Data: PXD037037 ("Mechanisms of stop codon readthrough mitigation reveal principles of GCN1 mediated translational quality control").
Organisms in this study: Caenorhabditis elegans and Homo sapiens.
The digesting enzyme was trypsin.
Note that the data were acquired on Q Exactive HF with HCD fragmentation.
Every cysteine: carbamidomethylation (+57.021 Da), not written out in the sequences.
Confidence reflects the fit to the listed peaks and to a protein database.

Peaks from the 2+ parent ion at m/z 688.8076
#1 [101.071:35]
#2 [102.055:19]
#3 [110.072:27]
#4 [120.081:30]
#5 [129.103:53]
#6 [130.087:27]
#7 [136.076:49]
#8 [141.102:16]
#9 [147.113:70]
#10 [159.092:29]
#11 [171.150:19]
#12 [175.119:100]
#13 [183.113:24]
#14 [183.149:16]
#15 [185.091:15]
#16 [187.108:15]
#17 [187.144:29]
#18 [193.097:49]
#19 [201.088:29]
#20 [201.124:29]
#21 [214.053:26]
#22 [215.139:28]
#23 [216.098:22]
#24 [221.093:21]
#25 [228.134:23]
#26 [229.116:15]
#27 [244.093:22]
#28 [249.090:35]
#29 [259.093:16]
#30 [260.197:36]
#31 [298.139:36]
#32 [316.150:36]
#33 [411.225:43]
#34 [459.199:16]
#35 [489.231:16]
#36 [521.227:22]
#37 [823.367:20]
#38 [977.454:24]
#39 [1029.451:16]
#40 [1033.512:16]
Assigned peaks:
mz,ion
147.113,y1
1029.451,y8
249.090,b2
129.103,y1-H2O
130.087,y1-NH3
521.227,y4-NH3
185.091,b2-CH4SO
221.093,a2
102.055,E immonium
120.081,F immonium
Assignment: TM[+15.9949]VFTNEEDFK
ID confidence: fairly confident, 90%
PTMs: oxidation on M2
Calculated monoisotopic mass: 1375.5966 Da
Intensity explained: 26%
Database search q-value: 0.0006
Protein: C2H2-type domain-containing protein (lin-38, O45950)
Position in protein: 244-254
Residues the ladder does not order: T1-M2, F4-F10